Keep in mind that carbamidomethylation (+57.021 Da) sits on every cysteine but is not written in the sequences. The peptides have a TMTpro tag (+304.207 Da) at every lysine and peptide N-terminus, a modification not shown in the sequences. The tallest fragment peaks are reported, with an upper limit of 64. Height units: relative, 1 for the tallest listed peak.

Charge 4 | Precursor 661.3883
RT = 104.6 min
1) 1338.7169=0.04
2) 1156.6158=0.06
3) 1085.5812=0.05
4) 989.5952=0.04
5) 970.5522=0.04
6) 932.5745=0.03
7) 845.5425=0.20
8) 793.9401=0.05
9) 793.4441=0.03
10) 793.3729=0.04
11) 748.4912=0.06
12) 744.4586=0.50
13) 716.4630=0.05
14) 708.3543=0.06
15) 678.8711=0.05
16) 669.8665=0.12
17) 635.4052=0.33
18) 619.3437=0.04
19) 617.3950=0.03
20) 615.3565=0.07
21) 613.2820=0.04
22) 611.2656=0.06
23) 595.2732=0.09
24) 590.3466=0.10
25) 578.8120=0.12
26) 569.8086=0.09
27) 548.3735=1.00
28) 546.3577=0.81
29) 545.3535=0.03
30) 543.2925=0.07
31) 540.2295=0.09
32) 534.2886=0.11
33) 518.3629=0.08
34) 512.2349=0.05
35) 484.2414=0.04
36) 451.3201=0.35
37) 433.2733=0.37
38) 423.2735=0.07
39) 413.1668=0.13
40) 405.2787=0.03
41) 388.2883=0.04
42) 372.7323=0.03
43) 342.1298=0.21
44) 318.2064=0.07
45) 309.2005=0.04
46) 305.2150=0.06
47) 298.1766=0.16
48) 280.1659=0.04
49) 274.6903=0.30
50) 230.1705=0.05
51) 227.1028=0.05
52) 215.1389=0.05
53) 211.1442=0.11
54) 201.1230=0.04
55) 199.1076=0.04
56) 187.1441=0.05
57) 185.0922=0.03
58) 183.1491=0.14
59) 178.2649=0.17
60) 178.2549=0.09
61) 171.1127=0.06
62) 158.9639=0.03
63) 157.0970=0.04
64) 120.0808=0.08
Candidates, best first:
- QIPTPEDAVTILAGSPLSPK (confident)
Mods: only the fixed ones | Elemental formula: C107[13C]14H202N24[15N]4O36 | Theoretical neutral mass: 2641.5188 Da | Precursor mass error: +2.0 ppm | Bonds covered: 13 of 19 | Taxon: Mus musculus | Residues the ladder does not order: P3-T4, P5-E6, V9-A13
Peak assignments:
1) 1338.7169=0.04 [b_10-H2O]
2) 1156.6158=0.06 [b_8]
3) 1085.5812=0.05 [b_7]
4) 989.5952=0.04 [y_7]
5) 970.5522=0.04 [b_6]
6) 932.5745=0.03 [y_6]
7) 845.5425=0.20 [y_5]
8) 793.9401=0.05 [unassigned]
9) 793.4441=0.03 [unassigned]
10) 793.3729=0.04 [unassigned]
11) 748.4912=0.06 [y_4]
12) 744.4586=0.50 [b_4]
13) 716.4630=0.05 [a_4]
14) 708.3543=0.06 [unassigned]
15) 678.8711=0.05 [unassigned]
16) 669.8665=0.12 [unassigned]
17) 635.4052=0.33 [y_3]
18) 619.3437=0.04 [unassigned]
19) 617.3950=0.03 [y_3-H2O]
20) 615.3565=0.07 [unassigned]
21) 613.2820=0.04 [int(PEDAVT)]
22) 611.2656=0.06 [int(PTPEDA)]
23) 595.2732=0.09 [unassigned]
24) 590.3466=0.10 [unassigned]
25) 578.8120=0.12 [unassigned]
26) 569.8086=0.09 [unassigned]
27) 548.3735=1.00 [y_2]
28) 546.3577=0.81 [b_2]
29) 545.3535=0.03 [unassigned]
30) 543.2925=0.07 [unassigned]
31) 540.2295=0.09 [int(PTPED)]
32) 534.2886=0.11 [unassigned]
33) 518.3629=0.08 [a_2]
34) 512.2349=0.05 [int(PEDAV)]
35) 484.2414=0.04 [unassigned]
36) 451.3201=0.35 [y_1]
37) 433.2733=0.37 [b_1]
38) 423.2735=0.07 [y_5++]
39) 413.1668=0.13 [int(PEDA)]
40) 405.2787=0.03 [a_1]
41) 388.2883=0.04 [unassigned]
42) 372.7323=0.03 [unassigned]
43) 342.1298=0.21 [int(PED)]
44) 318.2064=0.07 [y_3++]
45) 309.2005=0.04 [y_3-H2O++]
46) 305.2150=0.06 [intact tag]
47) 298.1766=0.16 [int(SPL)]
48) 280.1659=0.04 [int(SPL-H2O)]
49) 274.6903=0.30 [y_2++]
50) 230.1705=0.05 [unassigned]
51) 227.1028=0.05 [int(PE)]
52) 215.1389=0.05 [int(TI)]
53) 211.1442=0.11 [int(IP)]
54) 201.1230=0.04 [int(VT)]
55) 199.1076=0.04 [int(PT)]
56) 187.1441=0.05 [int(TI-CO)]
57) 185.0922=0.03 [int(SP)]
58) 183.1491=0.14 [int(IP-CO)]
59) 178.2649=0.17 [unassigned]
60) 178.2549=0.09 [unassigned]
61) 171.1127=0.06 [int(AV)]
62) 158.9639=0.03 [unassigned]
63) 157.0970=0.04 [int(SP-CO)]
64) 120.0808=0.08 [unassigned]

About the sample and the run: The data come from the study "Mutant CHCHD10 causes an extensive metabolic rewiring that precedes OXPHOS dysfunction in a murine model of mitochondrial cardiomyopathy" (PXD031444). Origin (species): Mus musculus. Sample conditions: material: heart. Digest: trypsin. Precursors were fragmented using HCD; instrument: Orbitrap Fusion Lumos.